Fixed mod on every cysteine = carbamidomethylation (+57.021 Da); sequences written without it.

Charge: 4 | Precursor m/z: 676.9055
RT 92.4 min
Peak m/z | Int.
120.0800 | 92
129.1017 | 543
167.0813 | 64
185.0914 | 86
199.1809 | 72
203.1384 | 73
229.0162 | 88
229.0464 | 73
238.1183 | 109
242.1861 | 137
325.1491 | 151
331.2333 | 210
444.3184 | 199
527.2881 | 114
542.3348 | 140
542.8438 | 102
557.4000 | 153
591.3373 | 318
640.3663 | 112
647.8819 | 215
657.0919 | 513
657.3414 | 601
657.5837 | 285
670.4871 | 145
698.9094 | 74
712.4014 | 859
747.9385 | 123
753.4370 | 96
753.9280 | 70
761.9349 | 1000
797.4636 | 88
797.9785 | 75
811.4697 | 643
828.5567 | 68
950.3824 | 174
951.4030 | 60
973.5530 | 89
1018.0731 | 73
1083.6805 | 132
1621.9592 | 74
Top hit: KLTIQNRQAQIEVVPSASALIIKAL (99%)
Modified residues: none; Elemental formula: C121H214N34O35; Error: -3.0 ppm; Bonds covered: 12 of 24; Source protein: Large ribosomal subunit protein uL11 (RPL12, P30050); Protein positions: 61-85; Taxon: Homo sapiens; Measured neutral mass: 2703.593 Da; Order not fixed by the main ion series: K1-L2, T3-Q10, P15-A17, S18-A19, A24-L25
Assignments: 167.0813: internal PS-H2O, 185.0914: internal PS, 203.1384: y2, 242.1861: b2, 331.2333: y3, 444.3184: y4, 542.3348: y11²⁺, 557.4000: y5, 591.3373: b10²⁺, 647.8819: b11²⁺, 670.4871: y6, 712.4014: b12²⁺, 753.4370: b13-NH3²⁺, 761.9349: b13²⁺, 811.4697: b14²⁺, 828.5567: y8, 973.5530: b18-H2O²⁺, 1018.0731: b19²⁺, 1083.6805: y11, 1621.9592: b14

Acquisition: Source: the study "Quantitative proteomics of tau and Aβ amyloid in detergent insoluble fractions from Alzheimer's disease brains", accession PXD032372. Source organism: Homo sapiens. Conditions of this sample: material: frontal cortex; clinical group: Alzheimer's disease. The protease used was Lys-N. Precursors were fragmented using HCD; instrument: Orbitrap Eclipse.